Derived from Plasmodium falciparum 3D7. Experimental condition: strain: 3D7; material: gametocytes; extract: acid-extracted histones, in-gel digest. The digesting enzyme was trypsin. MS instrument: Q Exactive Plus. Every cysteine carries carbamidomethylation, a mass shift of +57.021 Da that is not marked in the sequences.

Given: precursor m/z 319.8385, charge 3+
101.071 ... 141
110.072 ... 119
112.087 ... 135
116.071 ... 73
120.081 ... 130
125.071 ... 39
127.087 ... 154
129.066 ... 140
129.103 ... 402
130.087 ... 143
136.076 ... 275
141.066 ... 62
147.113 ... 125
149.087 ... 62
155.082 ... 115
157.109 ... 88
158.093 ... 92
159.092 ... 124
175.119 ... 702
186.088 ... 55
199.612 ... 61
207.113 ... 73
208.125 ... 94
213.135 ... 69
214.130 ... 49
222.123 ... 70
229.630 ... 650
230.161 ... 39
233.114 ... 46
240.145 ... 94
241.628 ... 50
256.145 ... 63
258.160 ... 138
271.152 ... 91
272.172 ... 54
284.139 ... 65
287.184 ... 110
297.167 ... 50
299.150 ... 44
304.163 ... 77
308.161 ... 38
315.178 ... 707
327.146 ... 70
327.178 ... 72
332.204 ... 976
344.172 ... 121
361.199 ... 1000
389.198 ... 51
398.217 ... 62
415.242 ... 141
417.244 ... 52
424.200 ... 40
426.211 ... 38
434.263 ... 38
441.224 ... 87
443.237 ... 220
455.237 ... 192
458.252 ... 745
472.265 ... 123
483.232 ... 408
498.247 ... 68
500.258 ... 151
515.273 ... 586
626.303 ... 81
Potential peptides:
#1 RTGQGPWR	99%
Calculated monoisotopic mass: 956.4940 Da
Mass error: -0.4 ppm
Share of listed intensity explained: 65%
Measured neutral mass: 956.494 Da
Order taken from the database: R1-G3
Fragment matches:
ion	m/z
y2	361.199
y3	458.252
b3	315.178
y1	175.119
y3^2	229.630
y4	515.273
b5-NH3	483.232
b4	443.237
int GP-CO	127.087
b5	500.258
immonium Q	101.071
a4	415.242
immonium R-NH3	112.087
immonium W	159.092
a5	472.265
y2-NH3	344.172
int GP	155.082
a3	287.184
b2-H2O	240.145
b3^2	158.093
y1-H2O	157.109
y3-NH3	441.224
y5-NH3	626.303
b4^2	222.123
y4-NH3	498.247
int PW	284.139
int PW-CO	256.145
b3-H2O^2	149.087
int GQ	186.088
b3-H2O	297.167
b5-H2O^2	241.628
a2	230.161
b4-NH3	426.211